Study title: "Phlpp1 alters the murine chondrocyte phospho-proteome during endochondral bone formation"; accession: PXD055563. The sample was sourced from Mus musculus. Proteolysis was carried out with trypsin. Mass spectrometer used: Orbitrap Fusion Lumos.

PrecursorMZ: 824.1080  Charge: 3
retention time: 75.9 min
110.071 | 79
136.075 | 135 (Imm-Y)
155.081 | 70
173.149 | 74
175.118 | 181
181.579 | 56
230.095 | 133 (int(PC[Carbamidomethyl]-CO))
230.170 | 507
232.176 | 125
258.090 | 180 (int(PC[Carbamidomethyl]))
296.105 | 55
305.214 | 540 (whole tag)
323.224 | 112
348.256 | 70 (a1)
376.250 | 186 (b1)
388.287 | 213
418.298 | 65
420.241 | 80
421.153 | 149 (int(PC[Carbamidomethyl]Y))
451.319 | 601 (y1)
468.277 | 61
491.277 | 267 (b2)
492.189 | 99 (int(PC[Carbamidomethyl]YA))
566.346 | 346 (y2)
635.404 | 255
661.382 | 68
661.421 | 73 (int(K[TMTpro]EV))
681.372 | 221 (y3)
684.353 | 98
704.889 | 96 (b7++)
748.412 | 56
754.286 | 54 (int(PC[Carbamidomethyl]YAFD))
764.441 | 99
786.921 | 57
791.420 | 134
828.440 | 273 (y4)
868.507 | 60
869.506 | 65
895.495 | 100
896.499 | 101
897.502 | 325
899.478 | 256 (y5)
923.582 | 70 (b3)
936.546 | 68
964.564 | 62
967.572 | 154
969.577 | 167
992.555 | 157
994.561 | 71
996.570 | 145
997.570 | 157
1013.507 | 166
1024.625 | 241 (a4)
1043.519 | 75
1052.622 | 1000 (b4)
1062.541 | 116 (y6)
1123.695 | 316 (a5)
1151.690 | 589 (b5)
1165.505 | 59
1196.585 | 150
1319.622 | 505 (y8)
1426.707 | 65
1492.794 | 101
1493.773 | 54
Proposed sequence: [TMTpro]-ADK[TMTpro]EVPC[Carbamidomethyl]YAFDDK[TMTpro] (99%)
Chemical formula: C92[13C]21H175N19[15N]6O33S; Calculated monoisotopic mass: 2469.3031 Da; Precursor mass error: -0.4 ppm; Bonds covered: 11 of 12; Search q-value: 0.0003; Neutral mass: 2469.302 Da; Order not shown by the fragments: P6-C7